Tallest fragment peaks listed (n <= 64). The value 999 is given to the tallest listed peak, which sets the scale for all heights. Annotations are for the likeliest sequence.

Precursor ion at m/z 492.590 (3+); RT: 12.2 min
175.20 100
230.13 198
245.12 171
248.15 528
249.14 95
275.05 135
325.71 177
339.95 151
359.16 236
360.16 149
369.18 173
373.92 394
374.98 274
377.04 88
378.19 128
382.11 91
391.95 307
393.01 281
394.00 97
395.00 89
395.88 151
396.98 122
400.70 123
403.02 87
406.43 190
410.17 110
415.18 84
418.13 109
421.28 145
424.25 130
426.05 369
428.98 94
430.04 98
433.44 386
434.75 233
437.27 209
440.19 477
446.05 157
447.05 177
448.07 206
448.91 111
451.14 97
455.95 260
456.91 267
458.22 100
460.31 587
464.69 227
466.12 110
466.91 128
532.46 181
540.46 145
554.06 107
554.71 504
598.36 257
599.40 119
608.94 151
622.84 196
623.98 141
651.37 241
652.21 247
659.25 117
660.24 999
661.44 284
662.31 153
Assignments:
175.20  y1
369.18  y3
598.36  y5
440.19  b5++
554.71  b7++
622.84  b8++
651.37  b9++
599.40  y5 isotope
Sequence: [TMT6plex]-YREAETQHGR (secure)
Calculated monoisotopic mass: 1474.7480 Da | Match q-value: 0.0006 | Source protein: Plastid light harvesting protein (PECAL_1P24180, A0A8J2S753) | Measured neutral mass: 1474.748 Da

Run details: Taxon: Pelagomonas calceolata. Sample conditions: strain: CCMP1756; material: cells; medium: Aquil synthetic seawater; mixed conditions: iron replete, deplete and resupply at high and low light, day and night, plus pooled reference; fraction: 4. Protein digestion was performed with trypsin. Mass spectrometer LTQ Orbitrap Velos, fragmentation CID. Fragment masses are of low resolution, good to about 0.5 m/z.